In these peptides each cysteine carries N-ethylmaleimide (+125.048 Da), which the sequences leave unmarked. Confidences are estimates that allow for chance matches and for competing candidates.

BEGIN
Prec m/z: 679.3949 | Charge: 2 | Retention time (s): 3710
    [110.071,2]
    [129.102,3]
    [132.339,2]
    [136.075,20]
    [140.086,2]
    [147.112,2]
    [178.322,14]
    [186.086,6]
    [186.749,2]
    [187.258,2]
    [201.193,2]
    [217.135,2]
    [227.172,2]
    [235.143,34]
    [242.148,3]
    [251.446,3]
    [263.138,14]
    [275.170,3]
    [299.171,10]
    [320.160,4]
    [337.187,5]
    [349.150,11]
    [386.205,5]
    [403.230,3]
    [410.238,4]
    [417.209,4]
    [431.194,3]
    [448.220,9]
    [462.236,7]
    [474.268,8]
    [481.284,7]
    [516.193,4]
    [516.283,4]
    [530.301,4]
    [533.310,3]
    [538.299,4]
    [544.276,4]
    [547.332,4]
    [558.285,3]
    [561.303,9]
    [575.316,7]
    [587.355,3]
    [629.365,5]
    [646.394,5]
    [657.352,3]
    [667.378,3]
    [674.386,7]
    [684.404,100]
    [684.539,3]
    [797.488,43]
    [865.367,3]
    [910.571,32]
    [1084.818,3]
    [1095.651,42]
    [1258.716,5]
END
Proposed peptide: VYGQLLPLAQQK
Conf.: very strong
Chemical formula: C63H104N16O17 | Calculated monoisotopic mass: 1356.7765 Da | Mass error: -0.9 ppm | Intensity explained: 82% | Backbone bonds with an ion: 11 of 11 | Residues the ladder does not order: none
Fragment annotation: 147.112 -> y1, 275.170 -> y2, 403.230 -> y3, 474.268 -> y4, 587.355 -> y5, 684.404 -> y6, 797.488 -> y7, 910.571 -> y8, 1095.651 -> y10, 1258.716 -> y11, 263.138 -> b2, 320.160 -> b3, 448.220 -> b4, 561.303 -> b5, 674.386 -> b6, 129.102 -> y1-H2O, 386.205 -> y3-NH3, 667.378 -> y6-NH3, 431.194 -> b4-NH3, 544.276 -> b5-NH3, 235.143 -> a2, 533.310 -> a5, 646.394 -> a6, 186.086 -> GQ internal, 242.148 -> QL internal, 299.171 -> GQL internal, 349.150 -> YGQ internal, 410.238 -> PLAQ internal, 462.236 -> YGQL internal, 538.299 -> PLAQQ internal, 136.075 -> imm. Y

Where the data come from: Organisms in this study: Yarrowia lipolytica and Rhodotorula toruloides. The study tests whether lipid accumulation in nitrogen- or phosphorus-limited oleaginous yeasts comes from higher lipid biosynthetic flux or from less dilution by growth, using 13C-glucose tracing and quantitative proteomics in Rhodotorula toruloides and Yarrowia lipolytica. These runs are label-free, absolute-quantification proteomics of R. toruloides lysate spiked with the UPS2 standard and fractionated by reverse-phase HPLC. Conditions of this sample: strain: IFO0880; material: cells; method: label-free data-dependent acquisition, Orbitrap Fusion Lumos. enzyme=trypsin. How were the ions fragmented? By HCD.